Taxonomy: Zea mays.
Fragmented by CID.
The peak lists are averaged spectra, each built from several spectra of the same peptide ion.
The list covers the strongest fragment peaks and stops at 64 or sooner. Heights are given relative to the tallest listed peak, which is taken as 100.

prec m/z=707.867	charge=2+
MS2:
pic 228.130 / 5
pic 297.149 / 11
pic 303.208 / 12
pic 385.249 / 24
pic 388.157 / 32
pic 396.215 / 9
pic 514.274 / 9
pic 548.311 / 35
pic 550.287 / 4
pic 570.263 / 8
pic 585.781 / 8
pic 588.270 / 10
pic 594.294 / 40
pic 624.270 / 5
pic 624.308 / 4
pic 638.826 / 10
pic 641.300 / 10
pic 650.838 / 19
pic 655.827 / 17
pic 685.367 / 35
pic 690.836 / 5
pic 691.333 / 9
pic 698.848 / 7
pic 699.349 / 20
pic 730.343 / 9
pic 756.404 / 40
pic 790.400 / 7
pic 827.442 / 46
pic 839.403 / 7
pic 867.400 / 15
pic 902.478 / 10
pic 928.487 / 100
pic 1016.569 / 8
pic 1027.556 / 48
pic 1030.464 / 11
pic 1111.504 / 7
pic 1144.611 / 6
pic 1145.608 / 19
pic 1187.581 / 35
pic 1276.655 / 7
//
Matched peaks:
385.249	y3 +PIR
548.311	y4 +Y
685.367	y5 +H
756.404	y6 +A
827.442	y7 +A
928.487	y8 +T
1027.556	y9 +V
514.274	y9++
1187.581	y10 +C[Carbamidomethyl]
594.294	y10++
650.838	y11++ +L
228.130	b2 +NL
388.157	b3 +C[Carbamidomethyl]
588.270	b5 +VT
730.343	b7 +AA
867.400	b8 +H
1030.464	b9 +Y
585.781	y10-NH3++
570.263	b5-H2O
641.300	b6-H2O
839.403	a8
698.848	parent-H2O++
699.349	parent-NH3++
Candidate sequences:
- NLC[Carbamidomethyl]VTAAHYPIR (confidence 99%)
Modified residues: carbamidomethylation on C3
Intensity explained: 79%
Backbone bonds with an ion: 9 of 11
Stretches of unproven order: P10-R12